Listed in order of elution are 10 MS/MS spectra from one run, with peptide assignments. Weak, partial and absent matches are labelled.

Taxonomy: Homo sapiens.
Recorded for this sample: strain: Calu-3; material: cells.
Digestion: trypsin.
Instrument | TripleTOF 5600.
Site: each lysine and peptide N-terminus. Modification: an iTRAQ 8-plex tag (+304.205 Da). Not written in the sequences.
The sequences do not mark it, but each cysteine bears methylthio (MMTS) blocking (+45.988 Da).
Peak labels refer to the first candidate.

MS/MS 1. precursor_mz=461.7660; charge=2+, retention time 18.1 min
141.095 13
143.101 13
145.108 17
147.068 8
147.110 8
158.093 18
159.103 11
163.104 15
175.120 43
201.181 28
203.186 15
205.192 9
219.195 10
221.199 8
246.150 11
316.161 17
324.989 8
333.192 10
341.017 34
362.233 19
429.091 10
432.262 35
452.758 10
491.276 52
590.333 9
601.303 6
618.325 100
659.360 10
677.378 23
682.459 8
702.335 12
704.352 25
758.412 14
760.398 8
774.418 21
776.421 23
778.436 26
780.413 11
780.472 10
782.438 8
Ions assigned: -
ID: no confident match

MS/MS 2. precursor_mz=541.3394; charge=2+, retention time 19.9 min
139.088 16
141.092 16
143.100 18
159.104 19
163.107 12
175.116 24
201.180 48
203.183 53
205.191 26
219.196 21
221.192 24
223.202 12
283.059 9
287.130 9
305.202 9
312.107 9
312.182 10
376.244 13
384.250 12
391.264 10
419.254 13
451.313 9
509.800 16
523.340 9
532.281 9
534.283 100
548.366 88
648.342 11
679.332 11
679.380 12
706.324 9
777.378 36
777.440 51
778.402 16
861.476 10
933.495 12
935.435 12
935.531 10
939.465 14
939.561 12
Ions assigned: -
ID: unidentified

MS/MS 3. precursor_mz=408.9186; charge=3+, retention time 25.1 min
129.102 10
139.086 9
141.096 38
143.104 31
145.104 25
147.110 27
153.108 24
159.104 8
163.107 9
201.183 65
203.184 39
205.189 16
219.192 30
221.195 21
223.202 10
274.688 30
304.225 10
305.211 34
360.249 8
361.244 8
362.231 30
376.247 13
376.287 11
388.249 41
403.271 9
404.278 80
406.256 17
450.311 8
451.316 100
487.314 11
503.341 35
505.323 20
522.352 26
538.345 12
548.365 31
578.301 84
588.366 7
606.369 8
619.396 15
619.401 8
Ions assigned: -
ID: unidentified

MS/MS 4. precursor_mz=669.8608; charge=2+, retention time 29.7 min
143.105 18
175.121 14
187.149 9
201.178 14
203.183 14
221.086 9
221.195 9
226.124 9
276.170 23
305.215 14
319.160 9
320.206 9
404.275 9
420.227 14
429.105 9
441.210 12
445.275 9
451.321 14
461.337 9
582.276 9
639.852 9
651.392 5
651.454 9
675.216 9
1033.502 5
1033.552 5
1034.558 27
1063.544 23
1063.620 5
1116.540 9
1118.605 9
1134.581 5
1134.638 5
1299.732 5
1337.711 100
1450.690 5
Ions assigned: -
ID: none found

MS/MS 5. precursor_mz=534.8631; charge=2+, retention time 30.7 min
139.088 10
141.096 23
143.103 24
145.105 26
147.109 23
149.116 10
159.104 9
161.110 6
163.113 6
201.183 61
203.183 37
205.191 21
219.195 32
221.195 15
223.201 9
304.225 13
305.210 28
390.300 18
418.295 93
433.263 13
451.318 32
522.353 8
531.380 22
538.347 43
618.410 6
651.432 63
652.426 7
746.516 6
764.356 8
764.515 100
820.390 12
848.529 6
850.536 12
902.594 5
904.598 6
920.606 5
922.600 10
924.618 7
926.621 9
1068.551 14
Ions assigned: -
ID: unknown

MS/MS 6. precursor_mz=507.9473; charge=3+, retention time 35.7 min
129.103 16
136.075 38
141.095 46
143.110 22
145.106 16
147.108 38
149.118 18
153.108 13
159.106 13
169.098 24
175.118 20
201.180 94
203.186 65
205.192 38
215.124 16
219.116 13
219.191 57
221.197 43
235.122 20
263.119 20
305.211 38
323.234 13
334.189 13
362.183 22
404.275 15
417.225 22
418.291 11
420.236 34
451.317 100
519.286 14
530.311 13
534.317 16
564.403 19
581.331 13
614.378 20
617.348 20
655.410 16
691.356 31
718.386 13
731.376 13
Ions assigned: -
ID: unknown

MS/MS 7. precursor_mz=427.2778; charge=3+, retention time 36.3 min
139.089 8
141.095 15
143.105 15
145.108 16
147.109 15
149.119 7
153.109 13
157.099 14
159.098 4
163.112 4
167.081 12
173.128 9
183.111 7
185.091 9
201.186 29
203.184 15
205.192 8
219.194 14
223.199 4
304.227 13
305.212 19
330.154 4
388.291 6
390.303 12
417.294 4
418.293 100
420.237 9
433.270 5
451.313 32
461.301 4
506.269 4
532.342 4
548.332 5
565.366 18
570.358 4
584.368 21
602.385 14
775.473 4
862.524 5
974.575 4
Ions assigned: -
ID: none found

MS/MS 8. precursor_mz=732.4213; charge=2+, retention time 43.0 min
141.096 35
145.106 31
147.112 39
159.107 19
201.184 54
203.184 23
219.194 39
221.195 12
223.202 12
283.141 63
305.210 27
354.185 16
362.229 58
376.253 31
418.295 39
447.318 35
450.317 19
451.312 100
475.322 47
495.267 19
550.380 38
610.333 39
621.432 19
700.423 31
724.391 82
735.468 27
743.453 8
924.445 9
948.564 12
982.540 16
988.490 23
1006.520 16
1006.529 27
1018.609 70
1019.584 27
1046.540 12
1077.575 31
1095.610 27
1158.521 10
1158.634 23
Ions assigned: -
ID: unidentified

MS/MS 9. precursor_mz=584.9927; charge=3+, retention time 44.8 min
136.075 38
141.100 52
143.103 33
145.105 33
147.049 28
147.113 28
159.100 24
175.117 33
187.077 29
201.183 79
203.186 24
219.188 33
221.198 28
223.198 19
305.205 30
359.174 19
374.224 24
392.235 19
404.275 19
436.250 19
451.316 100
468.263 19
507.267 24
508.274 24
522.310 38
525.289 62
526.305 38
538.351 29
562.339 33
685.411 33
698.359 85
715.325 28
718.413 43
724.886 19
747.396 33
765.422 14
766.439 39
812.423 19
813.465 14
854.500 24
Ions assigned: -
ID: none found

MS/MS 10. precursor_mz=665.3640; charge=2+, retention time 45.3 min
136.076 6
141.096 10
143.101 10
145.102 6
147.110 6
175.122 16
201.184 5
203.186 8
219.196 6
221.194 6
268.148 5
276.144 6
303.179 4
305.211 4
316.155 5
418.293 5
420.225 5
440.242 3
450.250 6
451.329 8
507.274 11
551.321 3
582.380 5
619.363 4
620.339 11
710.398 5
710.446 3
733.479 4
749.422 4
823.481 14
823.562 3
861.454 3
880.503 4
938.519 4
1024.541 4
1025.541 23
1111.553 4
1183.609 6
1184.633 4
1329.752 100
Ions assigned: -
ID: no confident match